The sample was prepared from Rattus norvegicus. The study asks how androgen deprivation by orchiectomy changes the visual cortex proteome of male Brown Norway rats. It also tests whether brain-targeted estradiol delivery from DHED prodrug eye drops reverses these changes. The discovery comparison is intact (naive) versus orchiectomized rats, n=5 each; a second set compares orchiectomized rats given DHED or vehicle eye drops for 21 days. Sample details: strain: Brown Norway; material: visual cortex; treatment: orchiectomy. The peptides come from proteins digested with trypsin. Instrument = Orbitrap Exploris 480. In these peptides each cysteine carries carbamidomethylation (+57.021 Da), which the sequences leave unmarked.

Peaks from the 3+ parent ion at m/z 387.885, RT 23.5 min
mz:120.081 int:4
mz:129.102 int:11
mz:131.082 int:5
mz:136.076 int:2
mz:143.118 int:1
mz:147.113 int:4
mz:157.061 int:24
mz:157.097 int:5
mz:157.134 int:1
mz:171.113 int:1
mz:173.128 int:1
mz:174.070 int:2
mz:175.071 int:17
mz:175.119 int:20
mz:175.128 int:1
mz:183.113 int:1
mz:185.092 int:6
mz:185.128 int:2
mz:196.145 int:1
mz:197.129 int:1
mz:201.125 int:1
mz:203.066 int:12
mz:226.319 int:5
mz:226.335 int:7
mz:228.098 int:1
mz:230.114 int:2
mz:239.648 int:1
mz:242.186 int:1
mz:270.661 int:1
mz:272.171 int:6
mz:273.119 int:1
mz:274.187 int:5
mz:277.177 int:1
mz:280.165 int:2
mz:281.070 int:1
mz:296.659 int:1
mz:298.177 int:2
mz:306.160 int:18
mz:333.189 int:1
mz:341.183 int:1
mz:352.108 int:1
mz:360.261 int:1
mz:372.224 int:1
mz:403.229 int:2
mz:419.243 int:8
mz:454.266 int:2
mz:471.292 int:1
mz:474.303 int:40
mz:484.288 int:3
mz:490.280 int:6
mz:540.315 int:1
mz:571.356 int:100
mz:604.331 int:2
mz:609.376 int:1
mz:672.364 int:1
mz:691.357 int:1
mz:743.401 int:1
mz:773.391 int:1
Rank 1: KITQSNAIMR
ID confidence: 99%
Other candidates: none found
Elemental formula: C48H88N16O15S | Intensity explained: 17% | Bonds covered: 6 of 9 | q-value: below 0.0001
Peaks accounted for:
175.12 → y1
306.16 → y2
419.24 → y3
490.28 → y4
691.36 → y6
242.19 → b2
471.29 → b4
672.36 → b6
743.40 → b7
454.27 → b4-NH3
540.32 → b5-H2O
270.66 → b5-H2O++